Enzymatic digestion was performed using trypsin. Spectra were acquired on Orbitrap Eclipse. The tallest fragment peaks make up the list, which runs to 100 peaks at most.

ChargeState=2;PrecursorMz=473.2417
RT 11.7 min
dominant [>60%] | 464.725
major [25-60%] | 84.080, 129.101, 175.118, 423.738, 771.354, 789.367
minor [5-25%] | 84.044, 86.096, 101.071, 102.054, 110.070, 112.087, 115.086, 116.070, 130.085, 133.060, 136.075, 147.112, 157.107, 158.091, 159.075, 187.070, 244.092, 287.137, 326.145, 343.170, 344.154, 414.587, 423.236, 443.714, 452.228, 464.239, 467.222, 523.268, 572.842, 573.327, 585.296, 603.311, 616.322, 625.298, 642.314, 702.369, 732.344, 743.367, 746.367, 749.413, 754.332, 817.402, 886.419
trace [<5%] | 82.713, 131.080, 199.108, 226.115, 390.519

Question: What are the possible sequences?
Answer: RGEELGER - high

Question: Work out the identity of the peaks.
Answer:
175.118	y1 +R
603.311	y5
732.344	y6 +E
789.367	y7 +G
343.170	b3 +RGE
585.296	b5 +EL
642.314	b6 +G
771.354	b7 +E
157.107	y1-H2O
158.091	y1-NH3
287.137	y2-NH3
344.154	y3-NH3
326.145	b3-NH3
625.298	b6-NH3
754.332	b7-NH3
743.367	a7
464.239	precursor-H2O++
464.725	precursor-NH3++
159.075	internal-GE-CO
187.070	internal-GE
84.044	immonium E-H2O
86.096	immonium L/I
102.054	immonium E
112.087	immonium R-NH3

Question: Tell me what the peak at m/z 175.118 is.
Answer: The ion y1 gives the peak at m/z 175.118; it corresponds to the last residue (R), charge 1+.

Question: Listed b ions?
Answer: b3, b5, b6 and b7.

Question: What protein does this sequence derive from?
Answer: Sortilin, putative (TGME49_290160, S8F3E1), residues 924 to 931.

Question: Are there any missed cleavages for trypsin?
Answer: Missed cleavage count: 1; located after R1.